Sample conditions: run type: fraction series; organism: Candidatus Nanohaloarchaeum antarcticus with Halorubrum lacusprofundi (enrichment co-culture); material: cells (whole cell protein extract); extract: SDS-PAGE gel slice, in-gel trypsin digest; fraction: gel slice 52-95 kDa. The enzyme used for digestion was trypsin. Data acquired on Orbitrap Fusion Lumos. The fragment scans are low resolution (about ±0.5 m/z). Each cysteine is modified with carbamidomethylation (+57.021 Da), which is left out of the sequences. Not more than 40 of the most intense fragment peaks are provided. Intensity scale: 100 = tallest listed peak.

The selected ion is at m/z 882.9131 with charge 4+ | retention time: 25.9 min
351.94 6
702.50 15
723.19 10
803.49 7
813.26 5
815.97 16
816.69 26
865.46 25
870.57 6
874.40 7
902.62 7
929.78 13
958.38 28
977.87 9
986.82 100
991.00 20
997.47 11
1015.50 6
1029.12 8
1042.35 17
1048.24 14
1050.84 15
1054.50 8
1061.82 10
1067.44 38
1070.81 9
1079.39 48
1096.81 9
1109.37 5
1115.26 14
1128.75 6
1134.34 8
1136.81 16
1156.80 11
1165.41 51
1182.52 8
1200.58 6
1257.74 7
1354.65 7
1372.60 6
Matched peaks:
y6²⁺ 351.94
y6 702.50
y13²⁺ 723.19
y7 803.49
b10-NH3 813.26
y15²⁺ 815.97
y16²⁺ 865.46
y8 902.62
y17²⁺ 929.78
y18²⁺ 958.38
y19²⁺ 986.82
b12-H2O 997.47
b12 1015.50
y31³⁺ 1029.12
y32³⁺ 1048.24
y20²⁺ 1050.84
b13-H2O 1054.50
y21²⁺ 1079.39
y35³⁺ 1115.26
y22²⁺ 1136.81
y23²⁺ 1165.41
b14-H2O 1182.52
b14 1200.58
b16 1372.60
Sequence: EGGSGGDGRGANGQGDGQGGQVGEERGTVVTPEITSR [99%]
Modified residues: none
Elemental formula: C138H226N50O59
Calculated mass: 3527.6221 Da
Precursor error: +0.3 ppm
Explained intensity: 69%
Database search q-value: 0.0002
Order taken from the database: E1-G2, G3-G5, D7-N12, G13-Q14, G23-E24, E25-V29, P32-R37